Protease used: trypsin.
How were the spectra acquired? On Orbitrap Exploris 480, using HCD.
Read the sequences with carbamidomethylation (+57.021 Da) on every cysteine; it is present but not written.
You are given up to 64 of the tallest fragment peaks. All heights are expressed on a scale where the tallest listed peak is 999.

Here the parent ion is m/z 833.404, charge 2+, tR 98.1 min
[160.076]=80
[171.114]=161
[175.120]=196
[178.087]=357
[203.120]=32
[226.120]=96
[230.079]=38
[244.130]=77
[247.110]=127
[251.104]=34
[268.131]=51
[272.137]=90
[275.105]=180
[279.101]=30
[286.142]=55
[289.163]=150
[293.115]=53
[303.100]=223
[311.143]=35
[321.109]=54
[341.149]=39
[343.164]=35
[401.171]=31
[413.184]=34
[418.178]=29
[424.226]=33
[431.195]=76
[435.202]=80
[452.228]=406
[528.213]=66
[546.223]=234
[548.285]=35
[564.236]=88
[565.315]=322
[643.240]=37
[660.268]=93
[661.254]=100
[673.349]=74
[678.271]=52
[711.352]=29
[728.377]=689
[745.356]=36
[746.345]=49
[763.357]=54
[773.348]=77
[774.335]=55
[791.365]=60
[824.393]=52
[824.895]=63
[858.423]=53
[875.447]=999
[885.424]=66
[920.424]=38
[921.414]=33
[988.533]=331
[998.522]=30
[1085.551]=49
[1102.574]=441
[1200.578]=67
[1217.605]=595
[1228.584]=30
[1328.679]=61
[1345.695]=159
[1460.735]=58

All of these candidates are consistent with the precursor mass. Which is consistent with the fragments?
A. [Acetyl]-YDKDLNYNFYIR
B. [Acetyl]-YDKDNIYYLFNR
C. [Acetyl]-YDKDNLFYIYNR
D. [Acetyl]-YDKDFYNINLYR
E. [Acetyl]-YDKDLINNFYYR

The answer is C.

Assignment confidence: very likely
Annotation: 175.120 -> y1, 289.163 -> y2, 452.228 -> y3, 565.315 -> y4, 728.377 -> y5, 875.447 -> y6, 988.533 -> y7, 1102.574 -> y8, 1217.605 -> y9, 1345.695 -> y10, 673.349 -> y10++, 1460.735 -> y11, 321.109 -> b2, 564.236 -> b4, 678.271 -> b5, 791.365 -> b6, 746.345 -> b11++, 272.137 -> y2-NH3, 435.202 -> y3-NH3, 548.285 -> y4-NH3, 711.352 -> y5-NH3, 858.423 -> y6-NH3, 1085.551 -> y8-NH3, 1200.578 -> y9-NH3, 1328.679 -> y10-NH3, 303.100 -> b2-H2O, 431.195 -> b3-H2O, 546.223 -> b4-H2O, 660.268 -> b5-H2O, 661.254 -> b5-NH3, 773.348 -> b6-H2O, 774.335 -> b6-NH3, 920.424 -> b7-H2O, 921.414 -> b7-NH3, 178.087 -> a1, 293.115 -> a2, 824.393 -> parent-H2O++, 824.895 -> parent-NH3++, 230.079 -> int(DN), 244.130 -> int(DK), 311.143 -> int(FY), 343.164 -> int(DNL), 424.226 -> int(LFY)